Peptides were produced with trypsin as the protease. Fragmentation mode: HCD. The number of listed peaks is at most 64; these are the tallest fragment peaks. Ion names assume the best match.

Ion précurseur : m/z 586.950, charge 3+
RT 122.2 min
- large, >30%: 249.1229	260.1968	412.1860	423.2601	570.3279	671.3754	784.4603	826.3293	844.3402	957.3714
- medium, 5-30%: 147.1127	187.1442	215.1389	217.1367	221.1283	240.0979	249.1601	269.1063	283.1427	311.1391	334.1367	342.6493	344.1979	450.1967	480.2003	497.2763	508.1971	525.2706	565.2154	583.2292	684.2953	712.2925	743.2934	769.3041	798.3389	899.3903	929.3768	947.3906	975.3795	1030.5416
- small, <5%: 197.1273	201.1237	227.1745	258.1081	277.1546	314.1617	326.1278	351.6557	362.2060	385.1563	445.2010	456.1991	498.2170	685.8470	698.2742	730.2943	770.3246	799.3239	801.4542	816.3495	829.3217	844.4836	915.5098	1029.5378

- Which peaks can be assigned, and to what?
  m/z 147.11: y1
m/z 260.20: y2
m/z 423.26: y3
m/z 570.33: y4
m/z 671.38: y5
m/z 784.46: y6
m/z 1029.54: y9
m/z 685.85: y12^2+
m/z 258.11: b2
m/z 583.23: b5
m/z 730.29: b6
m/z 844.34: b8
m/z 975.38: b9
m/z 277.15: y4-17^2+
m/z 240.10: b2-18
m/z 508.20: b4-18
m/z 565.22: b5-18
m/z 712.29: b6-18
m/z 769.30: b7-18
m/z 385.16: b7-18^2+
m/z 826.33: b8-18
m/z 957.37: b9-18
m/z 816.35: a8
m/z 947.39: a9
m/z 187.14: internal IT-28
m/z 197.13: internal IT-18
m/z 215.14: internal IT
m/z 221.13: internal TF-28
m/z 249.12: internal TF
m/z 269.11: internal MH
m/z 283.14: internal FY-28
m/z 311.14: internal FY
m/z 326.13: internal MHG
m/z 344.20: internal ITF-18
m/z 362.21: internal ITF
m/z 412.19: internal TFY
m/z 525.27: internal ITFY

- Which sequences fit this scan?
  EQMHGFGGMITFYIK
Confidence in the match: 0.99

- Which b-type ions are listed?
  b2, b5, b6, b8 and b9.

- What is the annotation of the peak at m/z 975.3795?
  The identity of the m/z 975.3795 peak is b9: the first 9 residues (EQMHGFGGM), charge 1+.